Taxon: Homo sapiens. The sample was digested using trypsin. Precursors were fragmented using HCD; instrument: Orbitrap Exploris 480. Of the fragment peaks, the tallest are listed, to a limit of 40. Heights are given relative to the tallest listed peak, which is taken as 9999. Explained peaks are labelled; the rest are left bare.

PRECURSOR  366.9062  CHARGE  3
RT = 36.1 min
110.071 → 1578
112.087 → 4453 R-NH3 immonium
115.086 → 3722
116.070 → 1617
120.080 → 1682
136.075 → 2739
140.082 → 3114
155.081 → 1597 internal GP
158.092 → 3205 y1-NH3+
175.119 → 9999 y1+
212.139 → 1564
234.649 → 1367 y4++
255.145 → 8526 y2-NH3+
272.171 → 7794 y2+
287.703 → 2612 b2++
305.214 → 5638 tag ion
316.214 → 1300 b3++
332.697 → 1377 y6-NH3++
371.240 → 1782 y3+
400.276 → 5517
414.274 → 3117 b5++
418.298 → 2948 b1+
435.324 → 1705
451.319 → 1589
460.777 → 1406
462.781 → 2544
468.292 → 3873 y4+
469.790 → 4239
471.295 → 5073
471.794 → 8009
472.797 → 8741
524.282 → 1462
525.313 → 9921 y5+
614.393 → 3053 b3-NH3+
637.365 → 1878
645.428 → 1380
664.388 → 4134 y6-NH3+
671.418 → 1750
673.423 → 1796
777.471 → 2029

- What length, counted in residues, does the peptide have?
  Its length is 7 residues.

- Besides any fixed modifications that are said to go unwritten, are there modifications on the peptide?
  Yes. What should be reported: a TMTpro tag on the N-terminus.

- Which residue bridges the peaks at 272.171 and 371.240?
  The gap comes to 99.069. The residue that fits is valine (V), residue mass 99.068.

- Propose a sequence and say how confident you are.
  [+304.2071]-LRGPVPR
ID confidence: confident
Next best: nothing close

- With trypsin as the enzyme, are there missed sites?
  After R2; 1 in total.

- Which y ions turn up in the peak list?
  y1, y2, y3, y4 and y5.

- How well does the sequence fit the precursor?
  Theory gives m/z 366.9071; the error is then -2.4 ppm.

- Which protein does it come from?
  Inter-alpha-trypsin inhibitor heavy chain H5 (ITIH5, Q86UX2), residues 623 to 629.